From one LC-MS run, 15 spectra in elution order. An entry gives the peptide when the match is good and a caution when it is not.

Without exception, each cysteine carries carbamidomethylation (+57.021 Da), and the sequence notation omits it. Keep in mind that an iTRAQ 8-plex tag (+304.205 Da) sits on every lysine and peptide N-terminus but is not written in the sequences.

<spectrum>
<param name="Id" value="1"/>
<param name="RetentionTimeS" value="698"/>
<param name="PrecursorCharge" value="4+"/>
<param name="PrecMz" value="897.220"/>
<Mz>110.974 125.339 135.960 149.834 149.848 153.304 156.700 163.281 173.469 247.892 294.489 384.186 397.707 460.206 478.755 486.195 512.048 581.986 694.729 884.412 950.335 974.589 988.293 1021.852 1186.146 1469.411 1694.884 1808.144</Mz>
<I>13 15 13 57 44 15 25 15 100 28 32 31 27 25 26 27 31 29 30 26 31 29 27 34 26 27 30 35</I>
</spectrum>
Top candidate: no reliable match
Precursor neutral mass: 3584.851 Da

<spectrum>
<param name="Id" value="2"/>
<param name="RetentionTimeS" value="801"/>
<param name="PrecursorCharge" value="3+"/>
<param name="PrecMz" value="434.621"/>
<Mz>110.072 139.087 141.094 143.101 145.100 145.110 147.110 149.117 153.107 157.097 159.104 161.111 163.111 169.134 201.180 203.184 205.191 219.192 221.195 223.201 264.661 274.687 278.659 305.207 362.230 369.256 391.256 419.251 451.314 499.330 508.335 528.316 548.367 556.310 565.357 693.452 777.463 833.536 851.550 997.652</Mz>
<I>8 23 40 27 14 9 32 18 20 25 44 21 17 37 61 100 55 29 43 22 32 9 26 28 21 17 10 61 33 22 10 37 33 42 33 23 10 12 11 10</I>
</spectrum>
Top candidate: none found
Precursor neutral mass: 1300.841 Da

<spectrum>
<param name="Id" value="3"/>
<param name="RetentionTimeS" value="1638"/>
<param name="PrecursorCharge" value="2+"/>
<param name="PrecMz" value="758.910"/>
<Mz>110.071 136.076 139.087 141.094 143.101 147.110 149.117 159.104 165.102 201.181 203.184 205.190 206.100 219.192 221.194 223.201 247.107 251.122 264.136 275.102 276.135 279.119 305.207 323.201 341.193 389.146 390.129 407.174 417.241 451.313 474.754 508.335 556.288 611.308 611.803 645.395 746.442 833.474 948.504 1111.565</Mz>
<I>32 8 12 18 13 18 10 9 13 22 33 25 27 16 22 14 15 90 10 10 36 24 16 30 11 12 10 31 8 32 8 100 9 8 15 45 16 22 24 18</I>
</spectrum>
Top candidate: none found
Precursor neutral mass: 1515.805 Da

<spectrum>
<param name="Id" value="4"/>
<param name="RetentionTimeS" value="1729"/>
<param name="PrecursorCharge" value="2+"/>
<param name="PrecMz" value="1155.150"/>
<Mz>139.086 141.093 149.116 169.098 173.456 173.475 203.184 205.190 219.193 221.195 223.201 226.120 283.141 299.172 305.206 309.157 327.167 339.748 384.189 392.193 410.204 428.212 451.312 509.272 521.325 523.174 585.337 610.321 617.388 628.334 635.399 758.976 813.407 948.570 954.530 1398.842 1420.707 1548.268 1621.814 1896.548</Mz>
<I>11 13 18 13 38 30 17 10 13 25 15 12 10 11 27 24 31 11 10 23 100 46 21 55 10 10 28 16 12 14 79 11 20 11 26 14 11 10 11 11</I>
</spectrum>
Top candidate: unknown
Precursor neutral mass: 2308.285 Da

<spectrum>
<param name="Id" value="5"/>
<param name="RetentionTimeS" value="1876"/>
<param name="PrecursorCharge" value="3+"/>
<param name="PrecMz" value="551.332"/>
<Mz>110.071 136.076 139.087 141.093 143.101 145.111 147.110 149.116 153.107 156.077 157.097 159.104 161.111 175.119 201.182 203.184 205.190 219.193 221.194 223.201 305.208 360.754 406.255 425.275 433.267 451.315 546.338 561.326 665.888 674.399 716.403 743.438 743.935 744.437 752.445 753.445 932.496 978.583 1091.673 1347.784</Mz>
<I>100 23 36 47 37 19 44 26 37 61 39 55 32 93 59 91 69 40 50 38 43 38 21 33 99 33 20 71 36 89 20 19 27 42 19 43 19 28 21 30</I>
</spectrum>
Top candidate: QIEEQIKR, probability 30%
Precursor neutral mass: 1650.974 Da
What each peak is:
433.267,b1
175.119,y1
360.754,y3^2
932.496,b5

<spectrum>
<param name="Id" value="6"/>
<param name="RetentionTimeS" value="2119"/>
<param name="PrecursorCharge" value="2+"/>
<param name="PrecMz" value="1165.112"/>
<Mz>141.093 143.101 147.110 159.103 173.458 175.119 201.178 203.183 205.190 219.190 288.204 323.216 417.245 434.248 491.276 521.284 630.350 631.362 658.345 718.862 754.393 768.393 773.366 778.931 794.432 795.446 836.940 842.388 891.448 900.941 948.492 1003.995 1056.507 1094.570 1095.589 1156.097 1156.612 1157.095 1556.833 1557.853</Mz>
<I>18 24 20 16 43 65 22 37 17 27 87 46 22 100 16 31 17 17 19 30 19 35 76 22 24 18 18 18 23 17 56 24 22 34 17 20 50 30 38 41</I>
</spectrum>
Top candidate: no confident match
Precursor neutral mass: 2328.209 Da

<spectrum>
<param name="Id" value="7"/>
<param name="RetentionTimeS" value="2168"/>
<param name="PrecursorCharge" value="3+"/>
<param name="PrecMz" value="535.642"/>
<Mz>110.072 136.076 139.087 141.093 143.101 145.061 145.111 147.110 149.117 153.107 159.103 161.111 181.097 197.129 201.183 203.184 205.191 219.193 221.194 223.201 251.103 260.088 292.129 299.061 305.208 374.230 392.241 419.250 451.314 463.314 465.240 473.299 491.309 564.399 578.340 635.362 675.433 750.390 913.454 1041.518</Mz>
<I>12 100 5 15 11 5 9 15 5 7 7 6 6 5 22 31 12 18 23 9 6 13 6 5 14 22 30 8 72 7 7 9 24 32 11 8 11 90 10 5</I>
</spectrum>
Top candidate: no peptide assigned
Precursor neutral mass: 1603.904 Da

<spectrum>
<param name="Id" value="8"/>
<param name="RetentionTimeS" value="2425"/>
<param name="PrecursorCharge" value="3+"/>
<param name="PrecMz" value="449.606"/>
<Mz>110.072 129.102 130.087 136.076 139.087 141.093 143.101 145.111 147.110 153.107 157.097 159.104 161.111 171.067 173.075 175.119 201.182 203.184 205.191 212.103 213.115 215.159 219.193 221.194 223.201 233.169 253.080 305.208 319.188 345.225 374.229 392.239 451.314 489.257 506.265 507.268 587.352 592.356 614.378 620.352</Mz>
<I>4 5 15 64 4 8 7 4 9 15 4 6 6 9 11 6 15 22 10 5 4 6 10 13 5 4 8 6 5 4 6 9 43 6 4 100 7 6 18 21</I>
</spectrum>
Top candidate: none found
Precursor neutral mass: 1345.796 Da

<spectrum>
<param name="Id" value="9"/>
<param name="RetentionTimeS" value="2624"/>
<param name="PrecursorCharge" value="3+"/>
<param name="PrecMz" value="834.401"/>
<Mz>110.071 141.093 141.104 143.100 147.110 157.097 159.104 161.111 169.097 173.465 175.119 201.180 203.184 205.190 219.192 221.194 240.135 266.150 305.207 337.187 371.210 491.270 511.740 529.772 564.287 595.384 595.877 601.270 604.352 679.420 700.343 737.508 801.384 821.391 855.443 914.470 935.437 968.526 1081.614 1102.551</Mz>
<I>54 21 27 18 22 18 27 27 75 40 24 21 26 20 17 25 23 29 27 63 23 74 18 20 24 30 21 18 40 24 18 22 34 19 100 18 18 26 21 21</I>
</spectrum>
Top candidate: not identified
Precursor neutral mass: 2500.181 Da

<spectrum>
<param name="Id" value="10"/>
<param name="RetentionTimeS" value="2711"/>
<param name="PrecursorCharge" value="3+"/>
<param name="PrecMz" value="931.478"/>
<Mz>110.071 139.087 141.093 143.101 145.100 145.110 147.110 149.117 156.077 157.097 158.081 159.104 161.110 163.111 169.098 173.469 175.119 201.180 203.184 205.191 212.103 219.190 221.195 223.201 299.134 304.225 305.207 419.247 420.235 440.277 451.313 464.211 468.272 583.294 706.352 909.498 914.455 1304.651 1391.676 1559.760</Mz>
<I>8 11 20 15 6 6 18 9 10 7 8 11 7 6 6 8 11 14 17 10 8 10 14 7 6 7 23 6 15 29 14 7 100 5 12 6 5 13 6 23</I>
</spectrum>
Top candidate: unassigned
Precursor neutral mass: 2791.412 Da

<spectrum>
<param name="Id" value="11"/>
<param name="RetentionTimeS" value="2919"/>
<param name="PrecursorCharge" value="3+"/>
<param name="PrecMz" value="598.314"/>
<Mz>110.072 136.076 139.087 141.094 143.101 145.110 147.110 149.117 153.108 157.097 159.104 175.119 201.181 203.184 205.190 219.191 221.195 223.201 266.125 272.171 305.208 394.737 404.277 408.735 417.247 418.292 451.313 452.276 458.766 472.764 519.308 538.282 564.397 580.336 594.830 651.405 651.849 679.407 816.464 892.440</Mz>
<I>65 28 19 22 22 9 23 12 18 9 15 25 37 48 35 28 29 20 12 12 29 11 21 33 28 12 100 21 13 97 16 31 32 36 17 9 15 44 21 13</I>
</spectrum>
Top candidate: unassigned
Precursor neutral mass: 1791.920 Da

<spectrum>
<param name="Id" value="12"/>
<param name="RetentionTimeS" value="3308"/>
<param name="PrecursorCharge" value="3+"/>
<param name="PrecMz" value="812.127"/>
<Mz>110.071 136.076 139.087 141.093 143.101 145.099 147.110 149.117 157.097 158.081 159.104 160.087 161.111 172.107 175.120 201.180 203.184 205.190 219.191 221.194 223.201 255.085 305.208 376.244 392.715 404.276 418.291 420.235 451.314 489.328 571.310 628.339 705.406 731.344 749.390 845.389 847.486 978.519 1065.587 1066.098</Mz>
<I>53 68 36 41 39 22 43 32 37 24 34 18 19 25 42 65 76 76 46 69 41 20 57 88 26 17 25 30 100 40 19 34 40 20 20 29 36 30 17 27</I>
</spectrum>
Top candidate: AITDAAMMAEELKK, probability 90%
Chemical formula: C85[13C]21H184N25[15N]3O31S2
Explained intensity: 21%
Precursor neutral mass: 2433.359 Da
What each peak is:
451.314,y1
376.244,b1
705.406,b4
489.328,b2
847.486,b6
978.519,b7

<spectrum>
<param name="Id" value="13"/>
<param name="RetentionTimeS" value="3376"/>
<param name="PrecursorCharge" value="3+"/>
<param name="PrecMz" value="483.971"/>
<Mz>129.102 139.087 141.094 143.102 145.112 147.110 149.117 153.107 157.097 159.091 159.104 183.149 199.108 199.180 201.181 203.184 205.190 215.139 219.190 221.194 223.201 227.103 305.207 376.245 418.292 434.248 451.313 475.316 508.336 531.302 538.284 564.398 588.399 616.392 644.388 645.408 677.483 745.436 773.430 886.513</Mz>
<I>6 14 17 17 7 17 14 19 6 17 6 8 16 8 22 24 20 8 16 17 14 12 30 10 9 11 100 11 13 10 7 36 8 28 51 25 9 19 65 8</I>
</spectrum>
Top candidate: EIPEILK, probability 60% or EPIEILK, probability 5%
Precursor neutral mass: 1448.891 Da
What each peak is for the leading candidate:
451.313,y1
773.430,b4
644.388,b3
564.398,y2
616.392,a3
745.436,a4
199.108,internal PE-CO
227.103,internal PE
434.248,b1
677.483,y3
886.513,b5

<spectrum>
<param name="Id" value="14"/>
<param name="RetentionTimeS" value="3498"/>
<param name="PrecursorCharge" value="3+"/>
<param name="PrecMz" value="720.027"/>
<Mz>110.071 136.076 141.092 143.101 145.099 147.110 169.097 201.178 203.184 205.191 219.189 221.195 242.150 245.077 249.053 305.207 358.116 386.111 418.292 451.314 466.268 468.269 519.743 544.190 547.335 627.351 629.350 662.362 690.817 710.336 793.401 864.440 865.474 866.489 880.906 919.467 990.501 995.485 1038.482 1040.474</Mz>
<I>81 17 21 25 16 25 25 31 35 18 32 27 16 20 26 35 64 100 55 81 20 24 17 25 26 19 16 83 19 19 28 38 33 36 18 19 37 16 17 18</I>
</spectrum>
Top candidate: IEDMAMM(+15.99)THLHEPAVL, probability 65%
Precursor neutral mass: 2157.059 Da
What each peak is:
662.362,b3
110.071,Imm-H
418.292,b1
864.440,b5
793.401,b4
547.335,b2
690.817,b9^2
995.485,b6

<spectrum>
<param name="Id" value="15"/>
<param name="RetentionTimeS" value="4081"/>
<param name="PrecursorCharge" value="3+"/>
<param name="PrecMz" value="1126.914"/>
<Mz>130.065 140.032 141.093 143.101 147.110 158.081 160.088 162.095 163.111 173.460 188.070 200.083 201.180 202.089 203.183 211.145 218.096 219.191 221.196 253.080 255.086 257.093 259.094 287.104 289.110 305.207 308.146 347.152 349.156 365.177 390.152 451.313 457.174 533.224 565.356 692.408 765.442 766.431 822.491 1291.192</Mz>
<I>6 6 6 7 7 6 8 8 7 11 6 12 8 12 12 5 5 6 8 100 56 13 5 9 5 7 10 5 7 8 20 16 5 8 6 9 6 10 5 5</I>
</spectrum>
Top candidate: unassigned
Precursor neutral mass: 3377.720 Da

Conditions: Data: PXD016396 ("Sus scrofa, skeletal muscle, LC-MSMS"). Sample origin: Sus scrofa domesticus. Recorded for this sample: run type: fraction series; strain: Duroc x Landrace x Large White crossbred; material: longissimus dorsi skeletal muscle; multiplexed diets: control (1.31% lysine), lysine deficiency (0.83% lysine), lysine rescue, pooled reference; fraction: 12. Proteins were cut into peptides with trypsin. Instrument = Orbitrap Fusion; fragmentation = HCD.